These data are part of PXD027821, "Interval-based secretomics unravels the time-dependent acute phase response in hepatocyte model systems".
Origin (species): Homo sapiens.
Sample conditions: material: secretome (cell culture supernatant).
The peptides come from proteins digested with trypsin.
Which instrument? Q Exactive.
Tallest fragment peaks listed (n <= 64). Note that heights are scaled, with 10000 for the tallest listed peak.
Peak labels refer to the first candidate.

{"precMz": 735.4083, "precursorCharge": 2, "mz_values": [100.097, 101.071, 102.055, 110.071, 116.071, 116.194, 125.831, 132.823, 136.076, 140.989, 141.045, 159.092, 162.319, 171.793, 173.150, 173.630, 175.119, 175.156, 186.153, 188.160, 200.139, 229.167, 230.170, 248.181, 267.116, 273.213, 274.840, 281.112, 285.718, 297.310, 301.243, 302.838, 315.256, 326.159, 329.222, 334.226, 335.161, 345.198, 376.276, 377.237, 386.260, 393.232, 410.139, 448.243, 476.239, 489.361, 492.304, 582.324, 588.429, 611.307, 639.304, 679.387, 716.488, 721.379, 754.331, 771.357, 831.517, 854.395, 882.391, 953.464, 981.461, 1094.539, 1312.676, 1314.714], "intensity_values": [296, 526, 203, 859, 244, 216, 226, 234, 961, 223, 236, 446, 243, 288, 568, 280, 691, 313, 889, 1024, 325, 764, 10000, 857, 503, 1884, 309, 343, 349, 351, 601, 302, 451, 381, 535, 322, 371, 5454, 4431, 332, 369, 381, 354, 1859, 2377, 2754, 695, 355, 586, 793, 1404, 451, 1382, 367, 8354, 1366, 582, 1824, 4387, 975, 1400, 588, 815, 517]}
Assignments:
376.276 → y1
489.361 → y2
588.429 → y3
716.488 → y4
831.517 → y5
345.198 → b1
476.239 → b2
639.304 → b3
754.331 → b4
882.391 → b5
981.461 → b6
1094.539 → b7
448.243 → a2
611.307 → a3
854.395 → a5
953.464 → a6
410.139 → int. MYD
101.071 → immonium Q
136.076 → immonium Y
230.170 → tag ion
Candidate: (+229.16)-DMYDQVLK(+229.16) [confident]
Formula: C60[13C]8H110N12[15N]2O19S
Explained intensity: 70%
Bond coverage: 7 of 7
Measured neutral mass: 1468.802 Da
Stretches of unproven order: none